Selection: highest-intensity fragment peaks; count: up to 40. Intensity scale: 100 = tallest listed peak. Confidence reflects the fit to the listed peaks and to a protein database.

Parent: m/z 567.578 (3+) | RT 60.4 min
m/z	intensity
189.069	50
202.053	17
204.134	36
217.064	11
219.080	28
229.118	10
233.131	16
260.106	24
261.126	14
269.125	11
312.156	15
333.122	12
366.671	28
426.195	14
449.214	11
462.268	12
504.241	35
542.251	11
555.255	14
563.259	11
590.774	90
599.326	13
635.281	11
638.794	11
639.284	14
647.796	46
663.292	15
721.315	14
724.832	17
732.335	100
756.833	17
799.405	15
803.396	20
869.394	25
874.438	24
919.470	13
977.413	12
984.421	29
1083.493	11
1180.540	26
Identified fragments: 204.134 is y2 +GK; 504.241 is y6; 635.281 is y7 +M; 732.335 is y8 +P; 366.671 is y8^2+; 869.394 is y9 +H; 984.421 is y10 +D; 1083.493 is y11 +V; 542.251 is y11^2+; 1180.540 is y12 +P; 590.774 is y12^2+; 647.796 is y13^2+ +N; 721.315 is y14^2+ +M(ox); 756.833 is y15^2+ +A; 189.069 is b2 +GM; 260.106 is b3 +A; 426.195 is y9-H2O^2+; 638.794 is y13-H2O^2+; 639.284 is y13-NH3^2+; 724.832 is y15-CH4SO^2+; 219.080 is internal-AM(ox); 312.156 is internal-PVD; 333.122 is internal-AM(ox)N; 449.214 is internal-PVDH
Likeliest peptide: GMAM(ox)NPVDHPMGGGEGK (99%)
Intensity explained: 75%
Bond coverage: 11 of 16
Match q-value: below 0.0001
Species: Chlorobaculum tepidum
Measured neutral mass: 1699.712 Da
Order taken from the database: G1-M2, G12-E15, G16-K17

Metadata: The sample was sourced from Chlorobaculum tepidum TLS. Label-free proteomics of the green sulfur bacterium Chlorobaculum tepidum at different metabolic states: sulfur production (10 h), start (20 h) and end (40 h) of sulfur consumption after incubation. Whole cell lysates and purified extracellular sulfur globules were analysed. Experimental condition: material: whole cell lysate; time: 40 hours post incubation. The protease here was trypsin. Fragmentation was done with HCD.